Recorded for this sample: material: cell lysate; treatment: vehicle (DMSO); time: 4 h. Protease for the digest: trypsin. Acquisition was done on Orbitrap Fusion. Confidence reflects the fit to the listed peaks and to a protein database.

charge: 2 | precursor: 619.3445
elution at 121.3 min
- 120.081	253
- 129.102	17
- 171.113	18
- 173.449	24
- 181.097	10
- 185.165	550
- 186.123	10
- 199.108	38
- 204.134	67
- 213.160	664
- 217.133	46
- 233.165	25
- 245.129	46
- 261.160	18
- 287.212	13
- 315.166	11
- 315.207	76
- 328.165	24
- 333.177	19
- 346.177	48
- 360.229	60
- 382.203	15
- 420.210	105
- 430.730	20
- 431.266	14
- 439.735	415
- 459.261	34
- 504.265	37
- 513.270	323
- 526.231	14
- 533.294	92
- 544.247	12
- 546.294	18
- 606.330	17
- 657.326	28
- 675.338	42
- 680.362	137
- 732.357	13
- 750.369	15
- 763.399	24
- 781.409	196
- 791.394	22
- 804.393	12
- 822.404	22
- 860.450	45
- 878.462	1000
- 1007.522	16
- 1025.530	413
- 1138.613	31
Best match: VLFPTFLSEGK (confident)
Elemental formula: C60H92N12O16 | Calculated mass: 1236.6754 Da | Neutral mass: 1236.674 Da
Marked peaks:
- 120.081	253 Imm-F
- 129.102	17 y1-H2O
- 171.113	18 internal PT-CO
- 173.449	24 ?
- 181.097	10 internal PT-H2O
- 185.165	550 a2
- 186.123	10 y2-H2O
- 199.108	38 internal PT
- 204.134	67 y2
- 213.160	664 b2
- 217.133	46 internal FP-CO
- 233.165	25 internal LF-CO
- 245.129	46 internal FP
- 261.160	18 internal LF
- 287.212	13 ?
- 315.166	11 y3-H2O
- 315.207	76 ?
- 328.165	24 internal FPT-H2O
- 333.177	19 y3
- 346.177	48 internal FPT
- 360.229	60 b3
- 382.203	15 y7-H2O(2+)
- 420.210	105 y4
- 430.730	20 y8-H2O(2+)
- 431.266	14 ?
- 439.735	415 y8(2+)
- 459.261	34 internal LFPT
- 504.265	37 y9-H2O(2+)
- 513.270	323 y9(2+)
- 526.231	14 ?
- 533.294	92 y5
- 544.247	12 ?
- 546.294	18 internal PTFLS
- 606.330	17 ?
- 657.326	28 ?
- 675.338	42 internal PTFLSE
- 680.362	137 y6
- 732.357	13 ?
- 750.369	15 ?
- 763.399	24 y7-H2O
- 781.409	196 y7
- 791.394	22 ?
- 804.393	12 ?
- 822.404	22 ?
- 860.450	45 y8-H2O
- 878.462	1000 y8
- 1007.522	16 y9-H2O
- 1025.530	413 y9
- 1138.613	31 y10